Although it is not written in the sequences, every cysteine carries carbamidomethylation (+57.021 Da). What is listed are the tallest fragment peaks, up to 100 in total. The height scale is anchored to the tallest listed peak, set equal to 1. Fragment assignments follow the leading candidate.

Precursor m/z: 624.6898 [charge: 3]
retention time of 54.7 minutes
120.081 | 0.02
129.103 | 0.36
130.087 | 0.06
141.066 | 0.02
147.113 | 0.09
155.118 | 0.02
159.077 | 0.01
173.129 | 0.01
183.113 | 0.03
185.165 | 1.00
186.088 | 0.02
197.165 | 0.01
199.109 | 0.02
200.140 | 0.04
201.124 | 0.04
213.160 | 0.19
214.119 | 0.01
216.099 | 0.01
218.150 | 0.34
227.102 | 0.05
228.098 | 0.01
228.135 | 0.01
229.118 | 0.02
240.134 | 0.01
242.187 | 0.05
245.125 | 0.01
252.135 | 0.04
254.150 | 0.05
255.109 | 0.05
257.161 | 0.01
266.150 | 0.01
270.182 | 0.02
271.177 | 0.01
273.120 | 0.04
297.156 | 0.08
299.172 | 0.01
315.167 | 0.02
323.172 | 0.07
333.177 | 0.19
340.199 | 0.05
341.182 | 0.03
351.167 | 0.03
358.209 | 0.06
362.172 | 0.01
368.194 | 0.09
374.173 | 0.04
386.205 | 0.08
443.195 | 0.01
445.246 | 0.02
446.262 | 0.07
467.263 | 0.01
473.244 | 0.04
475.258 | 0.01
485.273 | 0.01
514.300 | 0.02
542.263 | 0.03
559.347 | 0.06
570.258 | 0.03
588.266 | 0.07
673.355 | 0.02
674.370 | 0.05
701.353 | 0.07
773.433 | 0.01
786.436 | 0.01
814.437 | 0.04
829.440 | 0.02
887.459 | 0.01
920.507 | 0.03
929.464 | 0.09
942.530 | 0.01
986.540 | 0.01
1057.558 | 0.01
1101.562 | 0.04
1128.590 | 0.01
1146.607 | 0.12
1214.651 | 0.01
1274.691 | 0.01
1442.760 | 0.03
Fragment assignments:
147.113 → y1 +K
218.150 → y2 +A
333.177 → y3 +N[+0.9840]
446.262 → y4 +I
559.347 → y5 +I
674.370 → y6 +D
920.507 → y8 +FV
1146.607 → y10 +PE
1274.691 → y11 +K
213.160 → b2 +LV
270.182 → b3 +G
485.273 → b6 +GAS
129.103 → y1-H2O
130.087 → y1-NH3
200.140 → y2-H2O
201.124 → y2-NH3
315.167 → y3-H2O
1128.590 → y10-H2O
467.263 → b6-H2O
185.165 → a2
242.187 → a3
141.066 → internal AS-H2O
159.077 → internal AS
186.088 → internal GGA
199.109 → internal PE-CO
214.119 → internal VGG
216.099 → internal GAS
227.102 → internal PE
229.118 → internal DI
273.120 → internal GGAS
362.172 → internal FVD
374.173 → internal PEF
473.244 → internal PEFV
475.258 → internal FVDI
588.266 → internal PEFVD
701.353 → internal PEFVDI
120.081 → immonium F
Proposed sequence: LVGGASLKPEFVDIIN[+0.9840]AK
Estimated confidence: very strong
Mods: deamidation on N16 | Formula: C86H142N20O26 | Monoisotopic mass: 1871.0404 Da | Matched intensity: 73% | Protein: Triosephosphate isomerase (TPI1, P60174) | Residues: 231-248 | Taxon: Homo sapiens

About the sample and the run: The sample analysed here came from Homo sapiens. Peptide fragmentation: HCD.